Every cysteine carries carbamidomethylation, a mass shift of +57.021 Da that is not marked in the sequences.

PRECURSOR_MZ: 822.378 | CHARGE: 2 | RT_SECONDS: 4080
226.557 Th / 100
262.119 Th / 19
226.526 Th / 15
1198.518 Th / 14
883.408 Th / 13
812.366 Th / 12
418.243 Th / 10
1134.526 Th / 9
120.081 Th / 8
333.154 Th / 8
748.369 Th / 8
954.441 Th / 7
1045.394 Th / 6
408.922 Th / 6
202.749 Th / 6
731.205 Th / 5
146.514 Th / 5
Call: FGGALDEAAAM(+15.99)FSNAR, good, 90%
Modifications: oxidation on M11
Chemical formula: C70H106N20O24S
Precursor neutral mass: 1642.741 Da
Order not fixed by the main ion series: F1-G3, D6-E7, A10-R16
Fragment ions: 120.081 is imm. F, 262.119 is b3, 333.154 is b4, 748.369 is y7-CH4SO, 812.366 is y7, 883.408 is y8, 954.441 is y9, 1198.518 is y11

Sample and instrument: Organism(s): Fomitopsis pinicola. Digestion: trypsin. What were the spectra measured on? Orbitrap Exploris 480.